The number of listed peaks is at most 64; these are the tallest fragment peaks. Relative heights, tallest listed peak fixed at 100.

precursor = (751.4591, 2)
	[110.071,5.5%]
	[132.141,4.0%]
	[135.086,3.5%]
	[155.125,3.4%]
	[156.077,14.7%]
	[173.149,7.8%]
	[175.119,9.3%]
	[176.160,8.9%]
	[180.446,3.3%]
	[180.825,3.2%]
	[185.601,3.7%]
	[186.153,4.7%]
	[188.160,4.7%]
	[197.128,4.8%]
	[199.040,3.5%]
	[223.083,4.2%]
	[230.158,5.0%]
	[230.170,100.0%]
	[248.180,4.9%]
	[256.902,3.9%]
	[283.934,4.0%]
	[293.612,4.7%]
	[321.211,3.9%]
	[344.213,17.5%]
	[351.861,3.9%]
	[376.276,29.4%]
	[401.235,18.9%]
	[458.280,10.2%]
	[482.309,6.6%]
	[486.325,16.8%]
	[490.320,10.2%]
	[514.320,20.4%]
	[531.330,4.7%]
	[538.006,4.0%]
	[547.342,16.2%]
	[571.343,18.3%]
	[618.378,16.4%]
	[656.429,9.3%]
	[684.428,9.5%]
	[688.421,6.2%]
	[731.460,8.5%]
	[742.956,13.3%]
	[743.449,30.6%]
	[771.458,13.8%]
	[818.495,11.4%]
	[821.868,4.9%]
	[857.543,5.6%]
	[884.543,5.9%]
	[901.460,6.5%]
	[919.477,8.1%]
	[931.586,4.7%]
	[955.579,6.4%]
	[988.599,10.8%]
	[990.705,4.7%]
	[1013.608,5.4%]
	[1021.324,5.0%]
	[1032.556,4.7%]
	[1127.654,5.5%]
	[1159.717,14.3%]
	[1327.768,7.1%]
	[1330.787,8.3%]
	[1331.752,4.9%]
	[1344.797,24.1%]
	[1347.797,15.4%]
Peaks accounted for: {"376.276": "y1", "490.320": "y2", "547.342": "y3", "618.378": "y4", "731.460": "y5", "818.495": "y6", "931.586": "y7", "988.599": "y8", "344.213": "b1", "401.235": "b2", "514.320": "b3", "571.343": "b4", "684.428": "b5", "771.458": "b6", "884.543": "b7", "955.579": "b8", "486.325": "a3", "656.429": "a5", "230.170": "whole tag"}
ID: (tmt)-NGLGLSLAGNK(tmt)
Estimated confidence: 99%
Modifications: a TMT 6/10/11-plex tag on the N-terminus and a TMT 6/10/11-plex tag on K11
Elemental formula: C60[13C]8H118N16[15N]2O19
Calculated monoisotopic mass: 1500.9030 Da
Error: +0.4 ppm
Stretches of unproven order: none

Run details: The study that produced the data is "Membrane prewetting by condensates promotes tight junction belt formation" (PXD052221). Sample origin: Canis lupus familiaris. Proteins were proteolysed with trypsin. The mass spectrometer used for acquisition was Orbitrap Fusion Lumos.